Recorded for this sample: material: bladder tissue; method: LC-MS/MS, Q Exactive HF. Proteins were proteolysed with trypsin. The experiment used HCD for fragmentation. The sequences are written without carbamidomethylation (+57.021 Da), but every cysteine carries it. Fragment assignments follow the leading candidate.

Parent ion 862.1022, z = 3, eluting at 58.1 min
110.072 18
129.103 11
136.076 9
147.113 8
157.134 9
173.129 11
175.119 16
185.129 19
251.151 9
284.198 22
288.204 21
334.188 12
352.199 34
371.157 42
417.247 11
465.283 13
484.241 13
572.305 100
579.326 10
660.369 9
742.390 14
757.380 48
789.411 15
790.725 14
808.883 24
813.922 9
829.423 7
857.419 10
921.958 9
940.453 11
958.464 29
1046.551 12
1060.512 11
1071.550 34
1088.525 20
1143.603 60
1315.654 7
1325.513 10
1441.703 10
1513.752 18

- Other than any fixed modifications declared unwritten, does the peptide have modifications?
  No modifications to list.

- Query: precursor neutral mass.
  With 1.00728 as the proton mass, (m/z − 1.00728) × 3 = 2583.285 Da.

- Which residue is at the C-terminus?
  R = arginine.

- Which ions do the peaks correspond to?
  m/z 175.119: y1
m/z 288.204: y2
m/z 417.247: y3
m/z 660.369: y5
m/z 789.411: y6
m/z 1046.551: y9
m/z 1143.603: y10
m/z 572.305: y10^2
m/z 1315.654: y12
m/z 1513.752: y14
m/z 757.380: y14^2
m/z 813.922: y15^2
m/z 921.958: y17^2
m/z 1060.512: y19^2
m/z 790.725: y21^3
m/z 352.199: b3
m/z 465.283: b4
m/z 579.326: b5
m/z 742.390: b6
m/z 829.423: b7
m/z 958.464: b8
m/z 1071.550: b9
m/z 1441.703: b13
m/z 334.188: b3-H2O
m/z 940.453: b8-H2O
m/z 251.151: internal HL
m/z 371.157: internal PTGD
m/z 484.241: internal PSGIE
m/z 110.072: Imm-H
m/z 136.076: Imm-Y

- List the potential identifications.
    ITHLNYSELPTGDPSGIEKDELR - 0.99